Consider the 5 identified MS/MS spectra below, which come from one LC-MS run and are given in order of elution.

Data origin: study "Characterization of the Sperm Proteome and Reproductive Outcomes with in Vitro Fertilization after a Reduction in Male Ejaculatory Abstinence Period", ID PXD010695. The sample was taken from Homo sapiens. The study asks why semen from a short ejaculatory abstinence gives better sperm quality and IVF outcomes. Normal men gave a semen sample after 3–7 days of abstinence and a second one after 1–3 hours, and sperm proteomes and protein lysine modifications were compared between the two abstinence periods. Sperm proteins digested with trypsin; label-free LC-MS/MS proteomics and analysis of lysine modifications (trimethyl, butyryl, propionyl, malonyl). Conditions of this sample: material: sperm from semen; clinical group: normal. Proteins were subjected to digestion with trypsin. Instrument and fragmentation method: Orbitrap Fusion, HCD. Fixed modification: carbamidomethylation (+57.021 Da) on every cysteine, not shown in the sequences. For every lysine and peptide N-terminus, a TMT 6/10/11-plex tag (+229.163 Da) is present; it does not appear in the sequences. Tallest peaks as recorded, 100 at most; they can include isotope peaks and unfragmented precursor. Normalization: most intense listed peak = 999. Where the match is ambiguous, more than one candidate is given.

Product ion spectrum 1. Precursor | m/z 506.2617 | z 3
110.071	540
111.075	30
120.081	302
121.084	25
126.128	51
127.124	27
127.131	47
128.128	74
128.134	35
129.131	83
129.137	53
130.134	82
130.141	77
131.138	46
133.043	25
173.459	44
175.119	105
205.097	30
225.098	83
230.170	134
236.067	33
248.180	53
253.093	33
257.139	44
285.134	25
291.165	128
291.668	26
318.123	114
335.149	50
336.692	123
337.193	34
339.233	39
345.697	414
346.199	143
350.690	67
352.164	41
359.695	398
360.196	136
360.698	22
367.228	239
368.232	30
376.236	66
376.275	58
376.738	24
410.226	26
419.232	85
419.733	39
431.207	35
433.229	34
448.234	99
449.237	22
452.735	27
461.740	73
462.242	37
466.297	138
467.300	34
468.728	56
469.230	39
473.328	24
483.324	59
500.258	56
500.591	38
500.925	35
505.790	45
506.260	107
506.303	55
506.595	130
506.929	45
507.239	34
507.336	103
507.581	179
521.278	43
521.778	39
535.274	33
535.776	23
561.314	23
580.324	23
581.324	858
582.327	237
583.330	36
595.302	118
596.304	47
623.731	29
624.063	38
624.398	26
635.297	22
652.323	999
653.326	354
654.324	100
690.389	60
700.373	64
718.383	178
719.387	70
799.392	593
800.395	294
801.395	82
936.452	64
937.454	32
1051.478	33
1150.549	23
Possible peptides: {"HVDHFGFICR": "high"}
Assigned peaks:
mz,ion
652.323,y5
581.324,b3
799.392,y6
110.071,Imm-H
359.695,b4 2+
653.326,y5 isotope
120.081,Imm-F
800.395,y6 isotope
367.228,b1
582.327,b3 isotope
718.383,b4
466.297,b2
360.196,b4 2+ isotope
230.170,intact tag
506.595,prec 3+ isotope
291.165,b3 2+
595.302,y4
318.123,y2-NH3
506.260,prec 3+
175.119,y1
654.324,y5 2nd isotope
448.234,y3
225.098,int DH-CO
129.131,reporter ion
130.134,reporter ion
801.395,y6 2nd isotope
130.141,reporter ion
128.128,reporter ion
461.740,b6 2+
719.387,b4 isotope
350.690,b4-H2O 2+
700.373,b4-H2O
936.452,y7
690.389,a4
468.728,y7 2+
500.258,prec-H2O 3+
129.137,reporter ion
126.128,reporter ion
335.149,y2
596.304,y4 isotope
127.131,reporter ion
131.138,reporter ion
506.929,prec 3+ 2nd isotope
257.139,int HF-CO
352.164,int VDH
339.233,a1
469.230,y7 2+ isotope
500.591,prec-H2O 3+ isotope
462.242,b6 2+ isotope
583.330,b3 2nd isotope
431.207,y3-NH3
128.134,reporter ion
500.925,prec-H2O 3+ 2nd isotope
467.300,b2 isotope
433.229,b5 2+
1051.478,y8
253.093,int DH
535.274,b7 2+
937.454,y7 isotope
111.075,Imm-H isotope
368.232,b1 isotope
205.097,int FG
452.735,b6-H2O 2+
127.124,reporter ion
291.668,b3 2+ isotope
285.134,int HF
121.084,Imm-F isotope
133.043,Imm-C(cam)
535.776,b7 2+ isotope
1150.549,y9
635.297,y5-NH3
449.237,y3 isotope
360.698,b4 2+ 2nd isotope

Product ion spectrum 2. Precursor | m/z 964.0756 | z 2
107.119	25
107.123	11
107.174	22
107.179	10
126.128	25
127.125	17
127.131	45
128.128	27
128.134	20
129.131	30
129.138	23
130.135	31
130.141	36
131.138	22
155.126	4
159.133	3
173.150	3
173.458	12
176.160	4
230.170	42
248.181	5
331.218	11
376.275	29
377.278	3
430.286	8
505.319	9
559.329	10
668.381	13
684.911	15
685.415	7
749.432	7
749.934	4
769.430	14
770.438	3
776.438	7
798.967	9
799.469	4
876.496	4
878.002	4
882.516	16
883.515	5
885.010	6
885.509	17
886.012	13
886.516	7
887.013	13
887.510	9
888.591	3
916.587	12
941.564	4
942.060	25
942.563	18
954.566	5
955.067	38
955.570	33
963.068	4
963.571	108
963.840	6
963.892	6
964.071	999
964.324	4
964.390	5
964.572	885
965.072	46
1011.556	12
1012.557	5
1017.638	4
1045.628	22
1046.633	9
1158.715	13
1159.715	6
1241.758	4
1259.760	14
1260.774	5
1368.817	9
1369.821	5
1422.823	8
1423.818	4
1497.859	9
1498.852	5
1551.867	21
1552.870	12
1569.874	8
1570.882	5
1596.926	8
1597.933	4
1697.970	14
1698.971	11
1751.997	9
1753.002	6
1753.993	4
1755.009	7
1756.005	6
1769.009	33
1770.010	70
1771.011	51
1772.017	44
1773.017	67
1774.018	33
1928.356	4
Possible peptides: {"TVEKELTYEK": "high"}
Assigned peaks:
mz,ion
964.071,prec 2+
964.572,prec 2+ isotope
965.072,prec 2+ 2nd isotope
127.131,reporter ion
230.170,intact tag
955.067,prec-H2O 2+
130.141,reporter ion
955.570,prec-H2O 2+ isotope
130.135,reporter ion
129.131,reporter ion
376.275,y1
128.128,reporter ion
126.128,reporter ion
129.138,reporter ion
131.138,reporter ion
1045.628,b5
1551.867,b9
128.134,reporter ion
127.125,reporter ion
882.516,y5
684.911,y7 2+
769.430,y4
1259.760,b7
1158.715,b6
668.381,y3
1011.556,y6
916.587,b4
1552.870,b9 isotope
331.218,b1
559.329,b3
1046.633,b5 isotope
798.967,y9 2+
1368.817,y7
505.319,y2
1497.859,y8
430.286,b2
1422.823,b8
1596.926,y9
749.432,y8 2+
685.415,y7 2+ isotope
776.438,b9 2+
1159.715,b6 isotope
1369.821,y7 isotope
1012.557,y6 isotope
883.515,y5 isotope
1498.852,y8 isotope
1597.933,y9 isotope
1423.818,b8 isotope
1017.638,a5
1241.758,b7-H2O
799.469,y9 2+ isotope
749.934,y8 2+ isotope
770.438,y4 isotope
377.278,y1 isotope
888.591,a4

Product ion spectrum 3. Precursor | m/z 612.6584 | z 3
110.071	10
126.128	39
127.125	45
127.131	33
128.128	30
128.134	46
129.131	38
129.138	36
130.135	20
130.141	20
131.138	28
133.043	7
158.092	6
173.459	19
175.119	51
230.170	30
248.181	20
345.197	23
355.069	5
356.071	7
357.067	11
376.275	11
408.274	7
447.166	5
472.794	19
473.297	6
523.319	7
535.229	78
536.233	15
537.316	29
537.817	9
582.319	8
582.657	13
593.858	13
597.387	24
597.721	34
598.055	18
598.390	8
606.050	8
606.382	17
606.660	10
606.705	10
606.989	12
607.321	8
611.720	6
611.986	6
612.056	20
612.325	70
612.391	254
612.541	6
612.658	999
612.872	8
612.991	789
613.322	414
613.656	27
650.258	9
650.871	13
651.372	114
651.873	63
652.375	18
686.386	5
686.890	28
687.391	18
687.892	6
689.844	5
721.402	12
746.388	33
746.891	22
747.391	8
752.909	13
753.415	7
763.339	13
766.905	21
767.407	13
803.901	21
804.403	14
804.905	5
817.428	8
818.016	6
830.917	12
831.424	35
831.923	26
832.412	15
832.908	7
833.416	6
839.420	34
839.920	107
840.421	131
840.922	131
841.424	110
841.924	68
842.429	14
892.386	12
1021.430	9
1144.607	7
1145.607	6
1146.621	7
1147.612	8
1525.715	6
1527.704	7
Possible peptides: {"DLKEELDACER": "high"}
Assigned peaks:
mz,ion
612.658,prec 3+
612.991,prec 3+ isotope
613.322,prec 3+ 2nd isotope
651.372,b7 2+
535.229,y4
651.873,b7 2+ isotope
175.119,y1
128.134,reporter ion
127.125,reporter ion
126.128,reporter ion
129.131,reporter ion
129.138,reporter ion
831.424,b10 2+
127.131,reporter ion
746.388,y10 2+
128.128,reporter ion
230.170,intact tag
537.316,b5 2+
686.890,b8 2+
131.138,reporter ion
613.656,prec 3+ 3rd isotope
831.923,b10 2+ isotope
345.197,b1
746.891,y10 2+ isotope
766.905,b9 2+
130.135,reporter ion
130.141,reporter ion
472.794,b4 2+
652.375,b7 2+ 2nd isotope
687.391,b8 2+ isotope
536.233,y4 isotope
763.339,y6
767.407,b9 2+ isotope
593.858,b6 2+
606.989,prec-H2O 3+ isotope
892.386,y7
606.660,prec-H2O 3+
537.817,b5 2+ isotope
650.258,y5
1021.430,y8
747.391,y10 2+ 2nd isotope
607.321,prec-H2O 3+ 2nd isotope
408.274,b3 2+
133.043,Imm-C(cam)
158.092,y1-NH3
687.892,b8 2+ 2nd isotope
473.297,b4 2+ isotope
447.166,y3-NH3
689.844,y9 2+

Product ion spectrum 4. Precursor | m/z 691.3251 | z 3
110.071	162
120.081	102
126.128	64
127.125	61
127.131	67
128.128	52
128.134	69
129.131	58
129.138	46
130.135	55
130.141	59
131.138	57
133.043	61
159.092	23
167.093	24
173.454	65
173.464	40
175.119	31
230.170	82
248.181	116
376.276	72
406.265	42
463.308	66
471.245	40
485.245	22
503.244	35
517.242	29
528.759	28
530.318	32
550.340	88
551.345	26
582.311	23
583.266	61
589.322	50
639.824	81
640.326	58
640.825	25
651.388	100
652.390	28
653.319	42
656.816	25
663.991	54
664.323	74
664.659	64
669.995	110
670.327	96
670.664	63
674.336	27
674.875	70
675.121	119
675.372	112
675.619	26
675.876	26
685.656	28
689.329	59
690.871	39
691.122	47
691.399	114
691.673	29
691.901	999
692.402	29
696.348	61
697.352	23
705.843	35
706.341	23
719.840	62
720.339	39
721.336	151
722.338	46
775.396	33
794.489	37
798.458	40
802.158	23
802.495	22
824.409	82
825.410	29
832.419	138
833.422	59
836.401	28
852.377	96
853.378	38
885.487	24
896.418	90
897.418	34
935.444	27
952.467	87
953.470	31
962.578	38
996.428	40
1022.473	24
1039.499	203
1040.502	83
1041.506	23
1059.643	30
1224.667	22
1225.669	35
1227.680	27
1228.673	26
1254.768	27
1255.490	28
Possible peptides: {"M[Oxidation]FEWGHSQQITCFR": "fairly high"}
Assigned peaks:
mz,ion
1039.499,y8
110.071,Imm-H
832.419,b5-CH4SO
669.995,prec-CH4SO 3+
120.081,Imm-F
670.327,prec-CH4SO 3+ isotope
896.418,b5
952.467,y7
1040.502,y8 isotope
824.409,y6
230.170,intact tag
128.134,reporter ion
127.131,reporter ion
126.128,reporter ion
670.664,prec-CH4SO 3+ 2nd isotope
696.348,y5
133.043,Imm-C(cam)
127.125,reporter ion
583.266,y4
130.141,reporter ion
833.422,b5-CH4SO isotope
129.131,reporter ion
131.138,reporter ion
130.135,reporter ion
128.128,reporter ion
589.322,b3-CH4SO
129.138,reporter ion
653.319,b3
897.418,b5 isotope
775.396,b4-CH4SO
953.470,y7 isotope
175.119,y1
825.410,y6 isotope
517.242,b6 2+
685.656,prec-NH3 3+
935.444,y7-NH3
1022.473,y8-NH3
159.092,Imm-W
697.352,y5 isotope
1041.506,y8 2nd isotope

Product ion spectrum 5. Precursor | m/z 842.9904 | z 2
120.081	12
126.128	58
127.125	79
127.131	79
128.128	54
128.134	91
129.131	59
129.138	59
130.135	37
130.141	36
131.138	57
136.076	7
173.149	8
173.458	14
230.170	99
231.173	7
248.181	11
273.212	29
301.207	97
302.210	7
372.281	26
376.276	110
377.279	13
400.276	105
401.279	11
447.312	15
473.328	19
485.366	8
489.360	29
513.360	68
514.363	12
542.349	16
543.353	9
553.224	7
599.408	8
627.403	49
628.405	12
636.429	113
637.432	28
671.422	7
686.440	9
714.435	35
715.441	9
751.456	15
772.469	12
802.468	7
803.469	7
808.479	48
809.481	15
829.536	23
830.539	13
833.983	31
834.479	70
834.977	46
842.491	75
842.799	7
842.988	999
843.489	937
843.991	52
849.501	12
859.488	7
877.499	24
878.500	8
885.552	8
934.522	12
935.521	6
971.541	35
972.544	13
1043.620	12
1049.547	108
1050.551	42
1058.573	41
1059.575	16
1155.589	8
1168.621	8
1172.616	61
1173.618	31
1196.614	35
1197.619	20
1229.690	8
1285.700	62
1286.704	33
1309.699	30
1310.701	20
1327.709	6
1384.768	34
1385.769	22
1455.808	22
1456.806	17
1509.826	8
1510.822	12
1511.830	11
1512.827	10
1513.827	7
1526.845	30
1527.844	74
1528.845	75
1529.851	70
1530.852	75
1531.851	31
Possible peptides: {"AVLNSYGDFIK": "high"}
Assigned peaks:
mz,ion
842.988,prec 2+
843.489,prec 2+ isotope
636.429,y3
376.276,y1
1049.547,b8
400.276,b2
230.170,intact tag
301.207,b1
128.134,reporter ion
127.125,reporter ion
127.131,reporter ion
834.479,prec-NH3 2+
513.360,b3
1285.700,y9
1172.616,y8
129.138,reporter ion
129.131,reporter ion
126.128,reporter ion
131.138,reporter ion
128.128,reporter ion
843.991,prec 2+ 2nd isotope
627.403,b4
808.479,y5
834.977,prec-NH3 2+ isotope
1050.551,b8 isotope
1058.573,y7
130.135,reporter ion
130.141,reporter ion
714.435,b5
1196.614,b9
971.541,y6
1384.768,y10
1286.704,y9 isotope
1173.618,y8 isotope
833.983,prec-H2O 2+
1309.699,b10
489.360,y2
273.212,a1
637.432,y3 isotope
372.281,a2
877.499,b6
1385.769,y10 isotope
1310.701,b10 isotope
1197.619,b9 isotope
1059.575,y7 isotope
809.481,y5 isotope
751.456,y4
377.279,y1 isotope
972.544,y6 isotope
514.363,b3 isotope
934.522,b7
849.501,a6
120.081,Imm-F
628.405,b4 isotope
401.279,b2 isotope
686.440,a5
715.441,b5 isotope
485.366,a3
1168.621,a9
1155.589,y8-NH3
878.500,b6 isotope
599.408,a4
859.488,b6-H2O
136.076,Imm-Y
302.210,b1 isotope
231.173,intact tag isotope
935.521,b7 isotope